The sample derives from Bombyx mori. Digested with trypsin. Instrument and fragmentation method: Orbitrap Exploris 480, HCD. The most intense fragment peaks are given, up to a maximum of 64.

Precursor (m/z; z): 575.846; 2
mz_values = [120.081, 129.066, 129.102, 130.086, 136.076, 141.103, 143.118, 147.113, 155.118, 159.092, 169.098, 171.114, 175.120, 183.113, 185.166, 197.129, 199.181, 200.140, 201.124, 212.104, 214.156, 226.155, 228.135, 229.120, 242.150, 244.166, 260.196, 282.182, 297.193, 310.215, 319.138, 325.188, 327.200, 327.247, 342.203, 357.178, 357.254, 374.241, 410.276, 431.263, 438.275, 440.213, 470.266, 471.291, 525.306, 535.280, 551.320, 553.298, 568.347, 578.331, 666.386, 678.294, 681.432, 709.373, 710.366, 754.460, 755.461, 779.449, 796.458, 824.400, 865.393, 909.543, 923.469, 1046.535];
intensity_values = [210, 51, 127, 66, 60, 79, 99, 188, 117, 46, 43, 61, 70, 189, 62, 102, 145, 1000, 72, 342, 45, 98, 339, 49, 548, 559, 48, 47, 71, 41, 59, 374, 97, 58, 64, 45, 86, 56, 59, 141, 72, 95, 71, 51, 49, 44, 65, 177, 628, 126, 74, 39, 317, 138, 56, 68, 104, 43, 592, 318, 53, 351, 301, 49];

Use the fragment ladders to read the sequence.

The 2+ precursor ion, m/z 575.846, has neutral mass 1149.677 Da.

The y ions, taken from the C-terminus, build up from water plus a proton (19.018):
y1 147.113: +128.095 = K
y2 244.166: +97.053 = P
y3 357.254: +113.088 = L/I
y4 471.291: +114.037 = N
y5 568.347: +97.056 = P
y6 681.432: +113.085 = L/I
y7 796.458: +115.026 = D
y8 909.543: +113.085 = L/I
Gap from the last y ion to MH+: 241.14 = a gap that could be L/I + Q

The b ladder begins at 1.007 (a proton) and is read from the N-terminus:
b ion 129.066: +128.059 = a gap that could be Q, or A + G
b ion 242.150: +113.084 = L/I
b ion 470.266: +228.116 = a gap that could be D + L/I, or E + V

So far the sequence reads [128.059 Da]LLDLPNLPK, with masses in place of the unread parts. L stands for leucine or isoleucine, which have the same mass.

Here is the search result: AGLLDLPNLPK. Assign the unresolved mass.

AG weighs 128.059, for the gap of 128.059.
The peptide's calculated mass is 1149.676 Da.

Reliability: confident
Assignments:
ion	m/z
y5+	568.347
y7+	796.458
y2+	244.166
b3+	242.150
internal LPN	325.188
y8+	909.543
y6+	681.432
y1+	147.113
y1-H2O+	129.102
y2-H2O+	226.155
internal DLPN	440.213
y3+	357.254
internal LPNL	438.275
b5+	470.266
y1-NH3+	130.086
y5-NH3+	551.320
internal LLD	342.203
b2+	129.066
y4+	471.291
a3+	214.156